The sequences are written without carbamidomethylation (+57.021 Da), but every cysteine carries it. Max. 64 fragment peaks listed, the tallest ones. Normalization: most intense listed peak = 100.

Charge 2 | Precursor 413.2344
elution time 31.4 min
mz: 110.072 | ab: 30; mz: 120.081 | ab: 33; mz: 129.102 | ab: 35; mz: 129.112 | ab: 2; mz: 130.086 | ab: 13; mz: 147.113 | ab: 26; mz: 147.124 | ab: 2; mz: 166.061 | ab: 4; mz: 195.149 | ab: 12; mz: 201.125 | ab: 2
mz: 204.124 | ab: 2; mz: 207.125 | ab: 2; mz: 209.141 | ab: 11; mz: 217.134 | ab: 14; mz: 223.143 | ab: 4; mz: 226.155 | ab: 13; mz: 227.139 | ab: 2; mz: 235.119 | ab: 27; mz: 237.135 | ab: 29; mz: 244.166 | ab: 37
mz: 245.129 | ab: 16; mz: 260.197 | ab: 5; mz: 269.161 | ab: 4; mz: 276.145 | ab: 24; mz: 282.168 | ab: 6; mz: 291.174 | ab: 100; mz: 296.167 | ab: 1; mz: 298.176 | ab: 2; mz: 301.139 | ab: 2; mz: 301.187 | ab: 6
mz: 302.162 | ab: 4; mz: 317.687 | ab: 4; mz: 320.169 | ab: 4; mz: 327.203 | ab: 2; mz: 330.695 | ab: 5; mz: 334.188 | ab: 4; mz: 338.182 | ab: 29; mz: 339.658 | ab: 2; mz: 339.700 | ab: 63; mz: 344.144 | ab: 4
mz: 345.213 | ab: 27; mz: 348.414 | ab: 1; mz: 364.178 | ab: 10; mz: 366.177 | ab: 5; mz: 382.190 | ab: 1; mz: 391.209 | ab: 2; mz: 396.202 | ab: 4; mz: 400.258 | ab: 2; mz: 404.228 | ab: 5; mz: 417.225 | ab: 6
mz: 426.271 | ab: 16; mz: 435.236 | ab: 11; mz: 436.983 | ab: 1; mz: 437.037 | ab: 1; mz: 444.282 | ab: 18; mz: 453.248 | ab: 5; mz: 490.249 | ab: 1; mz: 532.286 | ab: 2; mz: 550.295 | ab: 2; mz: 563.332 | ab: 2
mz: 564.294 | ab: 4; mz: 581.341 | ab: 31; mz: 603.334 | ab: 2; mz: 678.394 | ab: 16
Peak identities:
147.113 y1
244.166 y2
345.213 y3
444.282 y4
581.341 y5
291.174 y5++
678.394 y6
339.700 y6++
245.129 b2
382.190 b3
129.102 y1-H2O
130.086 y1-NH3
226.155 y2-H2O
227.139 y2-NH3
327.203 y3-H2O
426.271 y4-H2O
563.332 y5-H2O
282.168 y5-H2O++
330.695 y6-H2O++
364.178 b3-H2O
564.294 b5-H2O
217.134 a2
404.228 precursor-H2O++
201.125 int. VT
207.125 int. PH-CO
209.141 int. HV-CO
235.119 int. PH
237.135 int. HV
298.176 int. VTP
320.169 int. HVT-H2O
334.188 int. PHV
338.182 int. HVT
435.236 int. PHVT
532.286 int. PHVTP
110.072 immonium H
120.081 immonium F
Interpretation: FPHVTPK (confidence 0.99)
Mods: none | Elemental formula: C40H60N10O9 | Backbone bonds with an ion: 6 of 6 | Source protein: Ceramide transfer protein (CERT1, Q9Y5P4) | Position in protein: 228-234 | Measured neutral mass: 824.454 Da

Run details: Sample origin: Homo sapiens. Acquired with HCD fragmentation.